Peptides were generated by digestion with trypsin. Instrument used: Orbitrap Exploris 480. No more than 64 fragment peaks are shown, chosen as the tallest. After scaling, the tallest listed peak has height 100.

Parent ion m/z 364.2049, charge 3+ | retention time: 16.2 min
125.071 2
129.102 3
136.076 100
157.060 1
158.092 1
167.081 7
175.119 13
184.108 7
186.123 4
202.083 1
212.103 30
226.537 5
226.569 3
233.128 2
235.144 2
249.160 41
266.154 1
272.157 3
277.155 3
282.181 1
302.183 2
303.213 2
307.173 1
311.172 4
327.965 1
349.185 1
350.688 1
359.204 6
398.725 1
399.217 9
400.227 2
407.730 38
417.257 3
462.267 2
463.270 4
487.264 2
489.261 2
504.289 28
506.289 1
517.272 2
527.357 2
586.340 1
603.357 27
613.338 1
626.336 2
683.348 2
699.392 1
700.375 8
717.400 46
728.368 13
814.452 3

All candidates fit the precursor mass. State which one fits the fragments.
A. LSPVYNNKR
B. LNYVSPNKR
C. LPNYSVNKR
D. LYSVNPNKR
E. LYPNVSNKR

Option E: LYPNVSNKR.

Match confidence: 99%
Annotated peaks: 136.076 (imm. Y) | 717.400 (y(6)) | 249.160 (a(2)) | 407.730 (y(7)++) | 212.103 (internal PN) | 504.289 (y(4)) | 603.357 (y(5)) | 175.119 (y(1)) | 399.217 (y(7)-NH3++) | 700.375 (y(6)-NH3) | 184.108 (internal PN-CO) | 359.204 (y(6)++) | 311.172 (internal PNV) | 814.452 (y(7)) | 277.155 (b(2)) | 417.257 (y(3)) | 272.157 (y(7)+++) | 489.261 (y(8)++) | 487.264 (y(4)-NH3) | 303.213 (y(2)) | 302.183 (y(5)++) | 400.227 (y(3)-NH3) | 158.092 (y(1)-NH3) | 350.688 (y(6)-NH3++) | 699.392 (y(6)-H2O) | 398.725 (y(7)-H2O++) | 202.083 (internal SN)